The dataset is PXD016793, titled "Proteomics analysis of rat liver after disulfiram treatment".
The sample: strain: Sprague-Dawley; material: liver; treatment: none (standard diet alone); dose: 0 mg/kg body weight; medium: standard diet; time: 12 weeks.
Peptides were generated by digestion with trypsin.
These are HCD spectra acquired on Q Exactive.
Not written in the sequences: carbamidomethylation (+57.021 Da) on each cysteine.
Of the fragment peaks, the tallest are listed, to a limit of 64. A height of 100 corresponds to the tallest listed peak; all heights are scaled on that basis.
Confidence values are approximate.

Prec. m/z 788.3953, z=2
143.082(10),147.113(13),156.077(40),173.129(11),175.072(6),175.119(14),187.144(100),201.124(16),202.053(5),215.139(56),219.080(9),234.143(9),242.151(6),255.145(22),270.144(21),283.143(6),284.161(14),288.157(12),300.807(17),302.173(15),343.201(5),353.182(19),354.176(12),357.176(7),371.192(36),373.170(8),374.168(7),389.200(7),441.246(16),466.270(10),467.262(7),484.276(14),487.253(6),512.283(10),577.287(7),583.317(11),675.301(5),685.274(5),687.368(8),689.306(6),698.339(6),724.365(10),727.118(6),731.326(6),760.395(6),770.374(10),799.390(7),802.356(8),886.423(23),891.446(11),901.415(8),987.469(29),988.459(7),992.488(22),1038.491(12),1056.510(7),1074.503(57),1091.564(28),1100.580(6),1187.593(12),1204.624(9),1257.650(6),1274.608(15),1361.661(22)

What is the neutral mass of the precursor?
It comes to 1574.776 Da, via (m/z − 1.00728) × 2.

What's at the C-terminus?
Histidine (H).

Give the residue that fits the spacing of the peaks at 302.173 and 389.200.
Gap 87.027: serine (S), residue mass 87.032.

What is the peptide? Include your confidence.
TLSSLSTSTDAASVVH
Estimated confidence: near certain
Other possibilities: none

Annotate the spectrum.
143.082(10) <int AA>,147.113(13) <unassigned>,156.077(40) <y1>,173.129(11) <int LS-CO>,175.072(6) <int SS>,175.119(14) <unassigned>,187.144(100) <a2>,201.124(16) <int LS>,202.053(5) <unassigned>,215.139(56) <b2>,219.080(9) <unassigned>,234.143(9) <unassigned>,242.151(6) <unassigned>,255.145(22) <y2>,270.144(21) <int LSS-H2O>,283.143(6) <unassigned>,284.161(14) <b3-H2O>,288.157(12) <int LSS>,300.807(17) <unassigned>,302.173(15) <b3>,343.201(5) <unassigned>,353.182(19) <unassigned>,354.176(12) <unassigned>,357.176(7) <unassigned>,371.192(36) <b4-H2O>,373.170(8) <unassigned>,374.168(7) <unassigned>,389.200(7) <b4>,441.246(16) <y4>,466.270(10) <unassigned>,467.262(7) <unassigned>,484.276(14) <b5-H2O>,487.253(6) <unassigned>,512.283(10) <y5>,577.287(7) <unassigned>,583.317(11) <y6>,675.301(5) <unassigned>,685.274(5) <unassigned>,687.368(8) <unassigned>,689.306(6) <unassigned>,698.339(6) <y7>,724.365(10) <unassigned>,727.118(6) <unassigned>,731.326(6) <unassigned>,760.395(6) <unassigned>,770.374(10) <unassigned>,799.390(7) <y8>,802.356(8) <unassigned>,886.423(23) <y9>,891.446(11) <unassigned>,901.415(8) <unassigned>,987.469(29) <y10>,988.459(7) <unassigned>,992.488(22) <unassigned>,1038.491(12) <unassigned>,1056.510(7) <y11-H2O>,1074.503(57) <y11>,1091.564(28) <unassigned>,1100.580(6) <unassigned>,1187.593(12) <y12>,1204.624(9) <unassigned>,1257.650(6) <unassigned>,1274.608(15) <y13>,1361.661(22) <y14>

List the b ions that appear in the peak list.
b2, b3 and b4.

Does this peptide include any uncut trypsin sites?
None present.